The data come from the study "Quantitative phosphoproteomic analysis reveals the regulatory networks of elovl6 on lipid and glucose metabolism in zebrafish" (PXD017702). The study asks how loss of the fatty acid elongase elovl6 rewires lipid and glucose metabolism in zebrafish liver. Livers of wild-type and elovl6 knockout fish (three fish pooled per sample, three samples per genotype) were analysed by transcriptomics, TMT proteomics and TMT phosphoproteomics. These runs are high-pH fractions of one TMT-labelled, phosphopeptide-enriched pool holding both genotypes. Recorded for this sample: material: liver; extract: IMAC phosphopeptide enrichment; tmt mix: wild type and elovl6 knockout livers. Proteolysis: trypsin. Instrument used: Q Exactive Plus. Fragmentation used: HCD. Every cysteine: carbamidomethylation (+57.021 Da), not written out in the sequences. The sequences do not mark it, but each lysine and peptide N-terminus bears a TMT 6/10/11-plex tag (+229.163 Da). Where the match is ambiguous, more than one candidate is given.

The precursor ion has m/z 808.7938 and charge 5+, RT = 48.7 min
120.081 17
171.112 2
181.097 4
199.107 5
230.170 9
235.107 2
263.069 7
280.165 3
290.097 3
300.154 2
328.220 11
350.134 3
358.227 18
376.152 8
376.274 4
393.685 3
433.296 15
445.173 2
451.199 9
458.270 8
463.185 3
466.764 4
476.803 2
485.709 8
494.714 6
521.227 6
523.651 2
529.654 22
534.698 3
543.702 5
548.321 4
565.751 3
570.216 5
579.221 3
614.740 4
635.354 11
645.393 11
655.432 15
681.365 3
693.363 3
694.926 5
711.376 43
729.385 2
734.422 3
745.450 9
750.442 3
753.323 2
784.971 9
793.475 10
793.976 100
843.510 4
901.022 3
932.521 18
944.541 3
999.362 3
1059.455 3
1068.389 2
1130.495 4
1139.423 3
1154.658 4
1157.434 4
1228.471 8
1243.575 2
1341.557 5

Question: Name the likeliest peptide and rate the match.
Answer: QPS[+79.9663]M[+15.9949]DDSAALDM[+15.9949]LSSDFSDVPTVKPTVSDGK
Certainty: almost certain, 99%
Alternative assignments: -

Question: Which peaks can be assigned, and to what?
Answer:
ion	m/z
y11++	793.976
y11+++	529.654
b1	358.227
y7	932.521
imm F	120.081
y2	433.296
int(PTVK)	655.432
y4	635.354
y8++	645.393
cleaved tag	230.170
y10++	745.450
y11-H2O++	784.971
int(LDM[+15.9949])	376.152
b9	1228.471
int(M[+15.9949]D)	263.069
b10	1341.557
int(PT)	199.107
y9++	694.926
b9-H3PO4	1130.495
y7++	466.764
int(PT-H2O)	181.097
b8	1157.434
y3	548.321
y12++	843.510
y1	376.274
y14++	944.541
int(SDF)	350.134
b8-H2O	1139.423
int(SSD)	290.097
y13++	901.022
b6	999.362
b8-H3PO4	1059.455
y5	734.422
int(DM[+15.9949]LS)	463.185
b10-H3PO4	1243.575
int(FS)	235.107
b7-H2O	1068.389
int(ALD)	300.154
int(PT-CO)	171.112

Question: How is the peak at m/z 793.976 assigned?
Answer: At m/z 793.976: y11++, corresponding to the last 11 residues (PTVKPTVSDGK), charge 2+.

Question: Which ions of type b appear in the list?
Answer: b1, b6, b8, b9 and b10.

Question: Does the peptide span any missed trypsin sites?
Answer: No.